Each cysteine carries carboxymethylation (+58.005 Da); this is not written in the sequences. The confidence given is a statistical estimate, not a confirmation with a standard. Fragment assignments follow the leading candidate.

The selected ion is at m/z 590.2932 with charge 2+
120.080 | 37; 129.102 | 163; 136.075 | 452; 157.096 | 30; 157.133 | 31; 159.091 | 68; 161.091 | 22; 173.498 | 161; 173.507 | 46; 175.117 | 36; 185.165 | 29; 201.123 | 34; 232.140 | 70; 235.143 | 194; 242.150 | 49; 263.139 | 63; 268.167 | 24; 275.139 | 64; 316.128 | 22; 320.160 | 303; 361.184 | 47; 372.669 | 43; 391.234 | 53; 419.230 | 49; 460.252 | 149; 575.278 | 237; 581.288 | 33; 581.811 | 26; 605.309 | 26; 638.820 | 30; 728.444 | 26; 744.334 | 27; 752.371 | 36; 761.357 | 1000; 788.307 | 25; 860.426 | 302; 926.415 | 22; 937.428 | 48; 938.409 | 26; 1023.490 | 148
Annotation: y1 +R 175.12; y2 +G 232.14; y3 +E 361.18; y4 +V 460.25; y5 +D 575.28; y6 +W 761.36; y7 +V 860.43; y8 +Y 1023.49; b2 +GV 157.10; b3 +Y 320.16; b4 +V 419.23; b5 +W 605.31; y6-NH3 744.33; y6-NH3++ 372.67; a2 129.10; a4 391.23; precursor-H2O++ 581.29; internal VY-CO 235.14; internal VY 263.14; imm. Y 136.08; imm. W 159.09
Proposed sequence: GVYVWDVEGR (confidence 99%)
Calculated mass: 1178.5720 Da | Matched intensity: 82% | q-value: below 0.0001 | Order not shown by the fragments: G1-V2

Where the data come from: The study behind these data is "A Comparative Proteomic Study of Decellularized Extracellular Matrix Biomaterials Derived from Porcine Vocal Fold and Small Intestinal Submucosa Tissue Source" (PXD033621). The sample derives from Sus scrofa. Experimental condition: material: vocal fold; treatment: decellularized. Proteolysis: trypsin. MS instrument: Orbitrap Fusion.